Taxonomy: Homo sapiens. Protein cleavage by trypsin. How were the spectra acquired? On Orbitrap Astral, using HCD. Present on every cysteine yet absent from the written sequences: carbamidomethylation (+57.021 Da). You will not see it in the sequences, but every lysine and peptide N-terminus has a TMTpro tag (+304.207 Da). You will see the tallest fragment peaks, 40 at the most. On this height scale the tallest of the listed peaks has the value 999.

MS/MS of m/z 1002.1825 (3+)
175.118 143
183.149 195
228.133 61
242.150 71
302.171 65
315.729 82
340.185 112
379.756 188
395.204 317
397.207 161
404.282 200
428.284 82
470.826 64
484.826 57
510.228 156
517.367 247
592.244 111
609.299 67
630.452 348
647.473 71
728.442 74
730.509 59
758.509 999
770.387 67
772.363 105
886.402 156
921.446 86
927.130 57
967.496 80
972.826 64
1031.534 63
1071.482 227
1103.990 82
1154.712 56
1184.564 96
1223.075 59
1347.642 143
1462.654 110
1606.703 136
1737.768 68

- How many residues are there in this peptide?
  Number of residues: 24.

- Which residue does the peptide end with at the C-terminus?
  R = arginine.

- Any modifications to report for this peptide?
  Modifications to report: none.

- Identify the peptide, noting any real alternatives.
  VILQPIEGIMGSDYINANYVDGYR, probability 0.99

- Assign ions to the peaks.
  175.118 y1, 395.204 y3, 510.228 y4, 609.299 y5, 772.363 y6, 886.402 y7, 1071.482 y9, 1184.564 y10, 1347.642 y11, 1462.654 y12, 1606.703 y14, 1737.768 y15, 404.282 b1, 517.367 b2, 630.452 b3, 758.509 b4, 1154.712 b8, 730.509 a4, 228.133 internal-IN, 242.150 internal-LQ, 340.185 internal-PIE, 397.207 internal-PIEG

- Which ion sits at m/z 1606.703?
  What appears at m/z 1606.703 is y14, namely the last 14 residues (GSDYINANYVDGYR), charge 1+.